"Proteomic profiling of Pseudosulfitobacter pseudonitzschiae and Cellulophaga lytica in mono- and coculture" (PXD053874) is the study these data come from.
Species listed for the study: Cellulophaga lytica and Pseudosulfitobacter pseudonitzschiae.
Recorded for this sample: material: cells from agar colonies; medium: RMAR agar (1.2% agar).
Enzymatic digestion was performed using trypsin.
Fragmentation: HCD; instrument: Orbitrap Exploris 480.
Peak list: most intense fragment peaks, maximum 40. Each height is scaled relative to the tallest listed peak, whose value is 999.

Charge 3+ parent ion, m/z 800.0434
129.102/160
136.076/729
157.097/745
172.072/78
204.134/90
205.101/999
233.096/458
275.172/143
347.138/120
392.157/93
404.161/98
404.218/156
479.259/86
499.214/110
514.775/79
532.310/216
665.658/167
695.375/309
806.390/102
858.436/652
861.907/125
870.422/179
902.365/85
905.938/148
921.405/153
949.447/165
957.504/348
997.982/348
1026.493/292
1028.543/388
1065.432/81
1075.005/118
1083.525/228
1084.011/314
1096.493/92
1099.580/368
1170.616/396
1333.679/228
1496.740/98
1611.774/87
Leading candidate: TMNGPSAQDYYAAAVYYKEAGK
Confidence in the match: 0.99
Next best: none close
Modifications: none
Formula: C107H156N26O35S
Bonds covered: 19 of 21
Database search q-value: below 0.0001
Protein: Uncharacterized protein (Celly_3159, F0RE21)
Protein positions: 187-208
Taxon: Cellulophaga lytica
Labelled peaks:
- 205.101: a_2
- 136.076: immonium Y
- 858.436: y_7
- 233.096: b_2
- 1170.616: y_11
- 1028.543: y_9
- 1099.580: y_10
- 997.982: y_18++
- 957.504: y_8
- 695.375: y_6
- 1026.493: y_19++
- 1333.679: y_12
- 532.310: y_5
- 870.422: y_15++
- 949.447: y_17++
- 129.102: y_1-H2O
- 404.218: y_4
- 905.938: y_16++
- 275.172: y_3
- 861.907: y_15-NH3++
- 347.138: b_3
- 1075.005: y_20-NH3++
- 499.214: int(PSAQD)
- 806.390: y_14++
- 404.161: b_4
- 1496.740: y_13
- 204.134: y_2
- 1611.774: y_14
- 479.259: y_8++
- 902.365: b_9
- 1065.432: b_10
- 514.775: y_9++
- 172.072: int(NG)